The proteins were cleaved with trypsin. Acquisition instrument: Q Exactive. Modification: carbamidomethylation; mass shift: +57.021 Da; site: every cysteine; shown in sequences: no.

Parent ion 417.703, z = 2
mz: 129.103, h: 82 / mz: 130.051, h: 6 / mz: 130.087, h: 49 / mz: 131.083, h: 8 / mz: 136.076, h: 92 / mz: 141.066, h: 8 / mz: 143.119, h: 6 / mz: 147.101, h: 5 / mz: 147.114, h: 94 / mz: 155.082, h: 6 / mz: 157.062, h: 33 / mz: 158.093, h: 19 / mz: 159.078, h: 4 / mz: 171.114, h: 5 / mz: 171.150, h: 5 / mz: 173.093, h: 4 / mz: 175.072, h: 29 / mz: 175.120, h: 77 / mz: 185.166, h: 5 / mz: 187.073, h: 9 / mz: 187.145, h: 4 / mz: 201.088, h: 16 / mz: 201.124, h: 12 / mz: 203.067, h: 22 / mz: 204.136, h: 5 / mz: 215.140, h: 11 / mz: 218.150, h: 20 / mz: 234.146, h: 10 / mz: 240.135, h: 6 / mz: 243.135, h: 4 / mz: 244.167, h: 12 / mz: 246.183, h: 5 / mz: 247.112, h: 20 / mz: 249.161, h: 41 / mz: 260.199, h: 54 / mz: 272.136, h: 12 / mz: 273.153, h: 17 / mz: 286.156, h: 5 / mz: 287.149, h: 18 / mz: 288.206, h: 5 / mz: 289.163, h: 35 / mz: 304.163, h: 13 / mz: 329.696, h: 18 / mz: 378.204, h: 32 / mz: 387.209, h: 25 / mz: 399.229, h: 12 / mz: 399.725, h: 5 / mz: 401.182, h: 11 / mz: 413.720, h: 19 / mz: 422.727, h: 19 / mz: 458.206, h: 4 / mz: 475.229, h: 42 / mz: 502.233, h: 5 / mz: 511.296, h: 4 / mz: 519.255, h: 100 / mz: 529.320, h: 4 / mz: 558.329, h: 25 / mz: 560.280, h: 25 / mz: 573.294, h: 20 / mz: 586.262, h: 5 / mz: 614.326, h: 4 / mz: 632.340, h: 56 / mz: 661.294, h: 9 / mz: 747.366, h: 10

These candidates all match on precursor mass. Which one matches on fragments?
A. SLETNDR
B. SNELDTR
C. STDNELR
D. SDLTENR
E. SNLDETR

The answer is D. Matched b and y ions stand at 3 for A, 2 for B, 3 for C, 6 for D and 2 for E.

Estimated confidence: fairly high
Peak identities: 158.093 y1-NH3, 175.072 a2, 175.120 y1, 203.067 b2, 272.136 y2-NH3, 289.163 y2, 401.182 y3-NH3, 502.233 y4-NH3, 519.255 y4, 614.326 y5-H2O, 632.340 y5, 747.366 y6